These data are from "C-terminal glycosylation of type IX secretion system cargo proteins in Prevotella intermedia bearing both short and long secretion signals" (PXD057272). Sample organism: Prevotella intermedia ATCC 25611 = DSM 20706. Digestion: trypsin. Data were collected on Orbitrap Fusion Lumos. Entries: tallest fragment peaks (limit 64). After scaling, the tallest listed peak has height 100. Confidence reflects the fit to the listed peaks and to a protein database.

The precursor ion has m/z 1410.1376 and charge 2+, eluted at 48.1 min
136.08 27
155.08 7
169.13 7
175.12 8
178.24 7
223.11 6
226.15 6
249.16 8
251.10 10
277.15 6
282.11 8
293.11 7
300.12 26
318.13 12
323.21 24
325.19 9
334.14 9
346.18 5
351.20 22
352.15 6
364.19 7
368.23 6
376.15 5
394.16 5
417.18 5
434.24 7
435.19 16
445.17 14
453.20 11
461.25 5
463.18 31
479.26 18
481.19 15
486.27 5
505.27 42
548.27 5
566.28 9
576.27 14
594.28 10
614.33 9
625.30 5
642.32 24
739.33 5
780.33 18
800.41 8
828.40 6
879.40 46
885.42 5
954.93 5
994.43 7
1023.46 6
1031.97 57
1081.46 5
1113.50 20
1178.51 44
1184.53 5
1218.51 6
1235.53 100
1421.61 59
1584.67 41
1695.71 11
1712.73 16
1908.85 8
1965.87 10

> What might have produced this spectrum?
1. ETSYIYPGPVQYWGPSDVC(+57.02)DQTTR (prob. 99%)

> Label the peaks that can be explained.
136.08 imm. Y, 155.08 int. PG, 175.12 y1, 223.11 int. SY-CO, 249.16 int. YI-CO, 251.10 int. SY, 277.15 int. YI, 300.12 b3-H2O, 318.13 b3, 325.19 int. PVQ, 334.14 int. TSY-H2O, 346.18 int. SYI-H2O, 351.20 int. PGPV, 352.15 int. TSY, 364.19 int. SYI, 453.20 a4, 463.18 b4-H2O, 479.26 int. PGPVQ, 481.19 b4, 505.27 y4, 566.28 a5, 576.27 b5-H2O, 594.28 b5, 642.32 int. PGPVQY, 739.33 b6-H2O, 780.33 y6, 879.40 y7, 954.93 y16^2, 994.43 y8, 1023.46 y18-NH3^2, 1031.97 y18^2, 1081.46 y9, 1113.50 y19^2, 1178.51 y10, 1218.51 y11-NH3, 1235.53 y11, 1421.61 y12, 1584.67 y13, 1695.71 y14-NH3, 1712.73 y14, 1908.85 y16, 1965.87 y17